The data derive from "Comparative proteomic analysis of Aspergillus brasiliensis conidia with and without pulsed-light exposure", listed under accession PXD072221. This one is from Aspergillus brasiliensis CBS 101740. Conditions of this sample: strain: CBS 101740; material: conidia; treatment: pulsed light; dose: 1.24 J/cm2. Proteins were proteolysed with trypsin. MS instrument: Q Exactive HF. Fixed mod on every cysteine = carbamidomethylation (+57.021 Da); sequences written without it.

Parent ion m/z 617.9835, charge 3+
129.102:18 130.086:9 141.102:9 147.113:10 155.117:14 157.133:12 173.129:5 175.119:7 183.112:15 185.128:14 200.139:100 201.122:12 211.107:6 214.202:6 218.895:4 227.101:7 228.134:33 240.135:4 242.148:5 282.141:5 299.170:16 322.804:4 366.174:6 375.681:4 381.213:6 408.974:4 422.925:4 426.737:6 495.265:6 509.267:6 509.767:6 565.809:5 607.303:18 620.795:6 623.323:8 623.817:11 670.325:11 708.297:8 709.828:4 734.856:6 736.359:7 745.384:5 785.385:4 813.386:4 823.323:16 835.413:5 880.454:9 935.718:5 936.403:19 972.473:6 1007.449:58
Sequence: LNGDRNPLHIDPEFSK
Reliability: 99%
Mods: none; Molecular formula: C81H126N24O26; Precursor mass error: +0.6 ppm; Explained intensity: 48%; Backbone bonds with an ion: 8 of 15; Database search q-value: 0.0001; Species: Aspergillus brasiliensis; Residues the ladder does not order: L1-N2, G3-N6, P7-L8, P12-E13, F14-S15
Matched peaks: y1 147.113; y3 381.213; y5 607.303; y7 835.413; y8 972.473; b2 228.134; b6 670.325; b8 880.454; b9^2 509.267; b10^2 565.809; b11^2 623.323; b13^2 736.359; y1-18 129.102; y1-17 130.086; b2-17 211.107; b7-17^2 375.681; a2 200.139; int. PE 227.101; int. HID 366.174; b9^2 13C 509.767